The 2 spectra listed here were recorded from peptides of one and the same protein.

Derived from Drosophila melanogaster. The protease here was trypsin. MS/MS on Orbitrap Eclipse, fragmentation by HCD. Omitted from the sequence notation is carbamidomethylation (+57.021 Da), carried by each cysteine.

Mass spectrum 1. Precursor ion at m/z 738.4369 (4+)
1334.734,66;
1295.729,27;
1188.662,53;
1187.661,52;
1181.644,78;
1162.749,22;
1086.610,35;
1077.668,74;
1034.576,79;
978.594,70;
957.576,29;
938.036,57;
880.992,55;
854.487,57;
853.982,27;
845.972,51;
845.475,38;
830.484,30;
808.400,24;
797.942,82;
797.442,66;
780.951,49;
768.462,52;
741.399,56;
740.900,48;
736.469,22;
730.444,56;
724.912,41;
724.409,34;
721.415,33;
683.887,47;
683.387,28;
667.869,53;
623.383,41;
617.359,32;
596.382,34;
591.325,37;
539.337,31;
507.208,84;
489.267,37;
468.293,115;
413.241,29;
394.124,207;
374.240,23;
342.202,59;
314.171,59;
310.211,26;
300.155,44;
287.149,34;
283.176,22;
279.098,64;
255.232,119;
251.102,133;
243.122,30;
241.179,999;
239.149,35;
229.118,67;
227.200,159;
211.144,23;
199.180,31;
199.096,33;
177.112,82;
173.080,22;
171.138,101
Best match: LDIINKAPLVLAELLFTENIIKDVQK (confident)
Annotation:
1334.734,66 (y_11);
1295.729,27 (?);
1188.662,53 (y_10 iso1);
1187.661,52 (y_10);
1181.644,78 (?);
1162.749,22 (?);
1086.610,35 (y_9);
1077.668,74 (b_10);
1034.576,79 (?);
978.594,70 (b_9);
957.576,29 (y_8);
938.036,57 (?);
880.992,55 (y_15++);
854.487,57 (?);
853.982,27 (?);
845.972,51 (y_14++ iso1);
845.475,38 (y_14++);
830.484,30 (?);
808.400,24 (?);
797.942,82 (?);
797.442,66 (?);
780.951,49 (y_13++);
768.462,52 (b_7);
741.399,56 (?);
740.900,48 (?);
736.469,22 (?);
730.444,56 (y_6);
724.912,41 (y_12++ iso1);
724.409,34 (y_12++);
721.415,33 (?);
683.887,47 (?);
683.387,28 (?);
667.869,53 (y_11++);
623.383,41 (?);
617.359,32 (y_5);
596.382,34 (?);
591.325,37 (?);
539.337,31 (b_10++);
507.208,84 (?);
489.267,37 (y_4);
468.293,115 (?);
413.241,29 (int VLAE);
394.124,207 (?);
374.240,23 (y_3);
342.202,59 (b_3);
314.171,59 (int LAE);
310.211,26 (int PLV);
300.155,44 (?);
287.149,34 (?);
283.176,22 (?);
279.098,64 (?);
255.232,119 (?);
251.102,133 (?);
243.122,30 (?);
241.179,999 (?);
239.149,35 (?);
229.118,67 (b_2);
227.200,159 (?);
211.144,23 (?);
199.180,31 (?);
199.096,33 (?);
177.112,82 (?);
173.080,22 (?);
171.138,101 (?)

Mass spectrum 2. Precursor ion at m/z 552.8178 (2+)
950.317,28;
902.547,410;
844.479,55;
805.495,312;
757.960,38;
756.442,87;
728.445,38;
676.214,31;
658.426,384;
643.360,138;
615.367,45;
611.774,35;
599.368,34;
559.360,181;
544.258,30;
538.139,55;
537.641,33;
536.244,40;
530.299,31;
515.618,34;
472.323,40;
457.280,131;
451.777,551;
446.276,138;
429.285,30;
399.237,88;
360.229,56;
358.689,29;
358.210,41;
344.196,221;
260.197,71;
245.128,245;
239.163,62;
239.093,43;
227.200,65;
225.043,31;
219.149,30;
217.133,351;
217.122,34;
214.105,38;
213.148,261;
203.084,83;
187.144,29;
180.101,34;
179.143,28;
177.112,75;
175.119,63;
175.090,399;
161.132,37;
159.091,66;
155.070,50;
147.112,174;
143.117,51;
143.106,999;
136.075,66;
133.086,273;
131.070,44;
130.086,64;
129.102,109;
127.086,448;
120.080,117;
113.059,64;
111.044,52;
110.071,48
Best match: AMPFVLWLK (confident)
Annotation:
950.317,28 (?);
902.547,410 (y_7);
844.479,55 (?);
805.495,312 (y_6);
757.960,38 (?);
756.442,87 (int PFVLWL);
728.445,38 (?);
676.214,31 (?);
658.426,384 (y_5);
643.360,138 (int PFVLW);
615.367,45 (?);
611.774,35 (?);
599.368,34 (?);
559.360,181 (y_4);
544.258,30 (?);
538.139,55 (?);
537.641,33 (?);
536.244,40 (?);
530.299,31 (?);
515.618,34 (?);
472.323,40 (?);
457.280,131 (int PFVL);
451.777,551 (y_7++);
446.276,138 (y_3);
429.285,30 (?);
399.237,88 (int VLW);
360.229,56 (int FVL);
358.689,29 (?);
358.210,41 (?);
344.196,221 (int PFV);
260.197,71 (y_2);
245.128,245 (?);
239.163,62 (?);
239.093,43 (?);
227.200,65 (?);
225.043,31 (?);
219.149,30 (?);
217.133,351 (?);
217.122,34 (?);
214.105,38 (?);
213.148,261 (?);
203.084,83 (b_2);
187.144,29 (?);
180.101,34 (?);
179.143,28 (?);
177.112,75 (?);
175.119,63 (?);
175.090,399 (a_2);
161.132,37 (?);
159.091,66 (imm(W));
155.070,50 (?);
147.112,174 (y_1);
143.117,51 (?);
143.106,999 (?);
136.075,66 (?);
133.086,273 (?);
131.070,44 (?);
130.086,64 (y_1-NH3);
129.102,109 (y_1-H2O);
127.086,448 (?);
120.080,117 (imm(F));
113.059,64 (?);
111.044,52 (?);
110.071,48 (?)

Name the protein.
Eukaryotic translation initiation factor 5 (eIF5, Q9VXK6).

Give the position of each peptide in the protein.
LDIINKAPLVLAELLFTENIIKDVQK (293-318), AMPFVLWLK (398-406).

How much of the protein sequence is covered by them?
35/464 residues (8%).